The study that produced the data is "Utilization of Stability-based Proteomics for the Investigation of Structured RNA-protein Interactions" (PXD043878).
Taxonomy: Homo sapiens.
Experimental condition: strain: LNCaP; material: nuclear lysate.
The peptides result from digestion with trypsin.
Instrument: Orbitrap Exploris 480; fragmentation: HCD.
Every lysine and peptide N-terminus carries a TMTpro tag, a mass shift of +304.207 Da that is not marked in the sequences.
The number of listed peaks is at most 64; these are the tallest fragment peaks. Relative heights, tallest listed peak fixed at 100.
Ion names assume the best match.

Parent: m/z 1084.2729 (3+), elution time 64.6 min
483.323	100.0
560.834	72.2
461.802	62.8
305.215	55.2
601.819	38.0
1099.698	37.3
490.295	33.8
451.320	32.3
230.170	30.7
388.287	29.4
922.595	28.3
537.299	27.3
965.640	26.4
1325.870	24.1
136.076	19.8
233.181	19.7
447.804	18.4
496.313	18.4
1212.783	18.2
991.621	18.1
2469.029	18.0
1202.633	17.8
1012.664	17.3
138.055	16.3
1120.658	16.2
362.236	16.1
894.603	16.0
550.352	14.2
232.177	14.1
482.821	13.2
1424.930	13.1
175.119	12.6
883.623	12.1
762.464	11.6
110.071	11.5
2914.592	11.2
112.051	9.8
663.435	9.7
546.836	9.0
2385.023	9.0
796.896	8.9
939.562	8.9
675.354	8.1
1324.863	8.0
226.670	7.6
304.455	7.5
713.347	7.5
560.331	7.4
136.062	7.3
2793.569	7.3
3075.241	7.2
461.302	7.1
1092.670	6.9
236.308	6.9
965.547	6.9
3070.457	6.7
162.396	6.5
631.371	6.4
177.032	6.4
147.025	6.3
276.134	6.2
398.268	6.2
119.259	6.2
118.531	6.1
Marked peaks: 451.320 y1 +K, 883.623 y2 +K, 1012.664 y3 +E, 1099.698 y4 +S, 550.352 y4++, 1212.783 y5 +L, 1325.870 y6 +L, 663.435 y6++, 1424.930 y7 +V, 362.236 b1 +G, 490.295 b2 +Q, 922.595 b3 +K, 461.802 b3++, 537.299 b4++ +C(+47.98), 1202.633 b5 +E, 601.819 b5++, 675.354 b6++ +F, 796.896 b8++ +QD, 894.603 a3, 713.347 int(KC(+47.98)E), 762.464 int(LSEK), 136.076 Y immonium, 305.215 cleaved tag
Peptide candidates:
1) GQKC(+47.98)EFQDAYVLLSEKK, probability 0.90
Modifications: trioxidation on C4
Chemical formula: C120[13C]28H240N26[15N]8O43S
Precursor error: -2.8 ppm
Intensity explained: 46%
Bonds covered: 14 of 16
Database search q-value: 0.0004
Protein match: 60 kDa heat shock protein, mitochondrial (HSPD1, P10809)
Precursor neutral mass: 3249.797 Da